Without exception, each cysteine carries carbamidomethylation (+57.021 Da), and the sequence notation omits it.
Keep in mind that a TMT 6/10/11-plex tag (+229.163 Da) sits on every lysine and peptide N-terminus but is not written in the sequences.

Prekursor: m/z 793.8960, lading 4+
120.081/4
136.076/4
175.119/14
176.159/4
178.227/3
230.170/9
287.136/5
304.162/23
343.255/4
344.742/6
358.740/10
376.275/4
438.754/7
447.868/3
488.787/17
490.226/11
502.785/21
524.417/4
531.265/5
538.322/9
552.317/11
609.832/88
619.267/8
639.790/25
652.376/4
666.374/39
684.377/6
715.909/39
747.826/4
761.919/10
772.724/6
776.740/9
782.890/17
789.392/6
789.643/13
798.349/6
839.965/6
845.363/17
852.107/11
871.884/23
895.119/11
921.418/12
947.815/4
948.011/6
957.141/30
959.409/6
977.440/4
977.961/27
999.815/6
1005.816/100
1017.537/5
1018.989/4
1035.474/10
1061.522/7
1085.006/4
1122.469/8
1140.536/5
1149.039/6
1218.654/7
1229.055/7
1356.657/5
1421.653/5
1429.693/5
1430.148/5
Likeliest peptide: KECQVDLVFTTDRYNPEEGEER [very high]
Modifications: only the fixed ones | Formula: C130[13C]8H216N34[15N]2O47S | Error: +0.0 ppm | Matched intensity: 70% | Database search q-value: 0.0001 | From protein: Retinoic acid receptor responder 1 (RARRES1, A0ABI7WX26) | Location: 231-252 | Organism: Felis catus | Measured neutral mass: 3171.555 Da | Stretches of unproven order: K1-E2, T11-D12, P16-E17, G19-E20
Fragment matches:
120.081/4 <F immonium>
136.076/4 <Y immonium>
175.119/14 <y1>
176.159/4 <none>
178.227/3 <none>
230.170/9 <tag ion>
287.136/5 <y2-NH3>
304.162/23 <y2>
343.255/4 <none>
344.742/6 <none>
358.740/10 <b2 2+>
376.275/4 <none>
438.754/7 <b3 2+>
447.868/3 <none>
488.787/17 <none>
490.226/11 <y4>
502.785/21 <b4 2+>
524.417/4 <none>
531.265/5 <int. RYNP>
538.322/9 <none>
552.317/11 <b5 2+>
609.832/88 <b6 2+>
619.267/8 <y5>
639.790/25 <y10 2+>
652.376/4 <none>
666.374/39 <b7 2+>
684.377/6 <b13 3+>
715.909/39 <b8 2+>
747.826/4 <y12 2+>
761.919/10 <none>
772.724/6 <none>
776.740/9 <b15 3+>
782.890/17 <none>
789.392/6 <precursor-H2O 4+>
789.643/13 <precursor-NH3 4+>
798.349/6 <y13 2+>
839.965/6 <b10 2+>
845.363/17 <y7>
852.107/11 <b17 3+>
871.884/23 <y14 2+>
895.119/11 <b18 3+>
921.418/12 <y15 2+>
947.815/4 <none>
948.011/6 <b12 2+>
957.141/30 <b20 3+>
959.409/6 <y8>
977.440/4 <none>
977.961/27 <y16 2+>
999.815/6 <none>
1005.816/100 <none>
1017.537/5 <b13-NH3 2+>
1018.989/4 <none>
1035.474/10 <y17 2+>
1061.522/7 <none>
1085.006/4 <y18 2+>
1122.469/8 <y9>
1140.536/5 <none>
1149.039/6 <y19 2+>
1218.654/7 <b6>
1229.055/7 <y20 2+>
1356.657/5 <none>
1421.653/5 <none>
1429.693/5 <none>
1430.148/5 <none>

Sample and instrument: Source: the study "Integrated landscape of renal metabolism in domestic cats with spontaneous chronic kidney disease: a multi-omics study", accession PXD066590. The analysed material came from Felis catus. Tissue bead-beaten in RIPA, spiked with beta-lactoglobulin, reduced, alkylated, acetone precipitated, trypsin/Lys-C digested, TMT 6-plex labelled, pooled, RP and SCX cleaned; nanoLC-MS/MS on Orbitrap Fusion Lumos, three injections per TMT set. Conditions of this sample: material: kidney medulla. Digestion was done with trypsin. Instrument | Orbitrap Fusion Lumos.